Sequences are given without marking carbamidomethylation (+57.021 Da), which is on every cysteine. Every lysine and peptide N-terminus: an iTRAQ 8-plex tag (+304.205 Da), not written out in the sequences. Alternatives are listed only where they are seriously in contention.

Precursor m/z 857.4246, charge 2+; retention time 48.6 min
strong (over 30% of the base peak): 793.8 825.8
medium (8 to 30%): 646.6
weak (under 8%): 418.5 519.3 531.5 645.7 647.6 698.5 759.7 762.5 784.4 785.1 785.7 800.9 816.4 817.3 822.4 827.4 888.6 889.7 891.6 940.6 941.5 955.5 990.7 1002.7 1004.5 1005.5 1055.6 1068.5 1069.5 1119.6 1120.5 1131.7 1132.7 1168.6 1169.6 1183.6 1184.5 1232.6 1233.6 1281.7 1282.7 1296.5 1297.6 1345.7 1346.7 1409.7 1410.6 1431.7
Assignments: 1068.5 is y8; 1183.6 is y9 +D; 1296.5 is y10 +L; 418.5 is b1 +L; 531.5 is b2 +L; 646.6 is b3 +D; 759.7 is b4 +L; 888.6 is b5 +E; 1131.7 is b7 +NE; 647.6 is b3 M+1; 889.7 is b5 M+1; 1069.5 is y8 M+1; 1132.7 is b7 M+1; 1184.5 is y9 M+1; 1297.6 is y10 M+1
Top candidate: LLDLENENM(+15.99)M(+15.99)R
Est. probability: 99%
Modifications: oxidation on M9 and oxidation on M10
Share of listed intensity explained: 19%
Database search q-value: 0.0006
Precursor neutral mass: 1712.835 Da
Order not fixed by the main ion series: N6-E7, N8-R11

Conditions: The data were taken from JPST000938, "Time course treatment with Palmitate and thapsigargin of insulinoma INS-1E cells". Derived from Rattus rattus. Sample conditions: material: INS-1E insulinoma cells; strain: INS-1E. Proteolysis was carried out with trypsin. Acquisition details: instrument LTQ Orbitrap Velos, fragmentation CID. Fragment tolerance: 0.5 m/z.